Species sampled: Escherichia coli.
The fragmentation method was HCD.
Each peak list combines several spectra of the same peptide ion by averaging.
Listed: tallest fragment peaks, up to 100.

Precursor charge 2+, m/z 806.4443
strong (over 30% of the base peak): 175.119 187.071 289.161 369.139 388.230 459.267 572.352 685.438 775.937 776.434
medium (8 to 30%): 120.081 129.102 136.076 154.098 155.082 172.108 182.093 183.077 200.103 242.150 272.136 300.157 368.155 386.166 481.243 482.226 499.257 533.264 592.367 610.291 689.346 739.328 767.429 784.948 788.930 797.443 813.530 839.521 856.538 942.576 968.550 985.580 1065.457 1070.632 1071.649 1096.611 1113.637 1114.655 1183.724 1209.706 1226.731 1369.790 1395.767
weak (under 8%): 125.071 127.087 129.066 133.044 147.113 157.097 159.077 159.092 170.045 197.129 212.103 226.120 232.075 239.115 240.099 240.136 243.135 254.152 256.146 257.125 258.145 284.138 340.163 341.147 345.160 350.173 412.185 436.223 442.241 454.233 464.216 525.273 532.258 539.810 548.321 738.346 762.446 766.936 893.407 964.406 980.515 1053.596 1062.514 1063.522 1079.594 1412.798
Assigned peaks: 175.119: y1, 289.161: y2, 388.230: y3, 459.267: y4, 572.352: y5, 685.438: y6, 856.538: y7, 985.580: y8, 1113.637: y9, 1226.731: y10, 1412.798: y12, 200.103: b2, 257.125: b3, 386.166: b4, 499.257: b5, 272.136: y2-NH3, 442.241: y4-NH3, 839.521: y7-NH3, 968.550: y8-NH3, 1096.611: y9-NH3, 548.321: y9-H2O^2, 1209.706: y10-NH3, 1395.767: y12-NH3, 182.093: b2-H2O, 183.077: b2-NH3, 239.115: b3-H2O, 240.099: b3-NH3, 368.155: b4-H2O, 369.139: b4-NH3, 481.243: b5-H2O, 482.226: b5-NH3, 610.291: b6-NH3, 738.346: b7-H2O, 739.328: b7-NH3, 172.108: a2, 797.443: precursor-H2O^2, 129.066: AG internal, 159.077: GE-CO internal, 187.071: GE internal, 242.150: LQ internal, 243.135: EL internal, 300.157: GEL internal, 1114.655: y9 isotope
Assignment: QAGELQEK(carb)LIAVNR - near certain
Modified residues: carbamylation on K8
Molecular formula: C68H118N22O23
Calculated monoisotopic mass: 1610.8740 Da
Cleavages seen: 12 of 13
Protein: Small ribosomal subunit protein uS5 (rpsE, P0A7W1)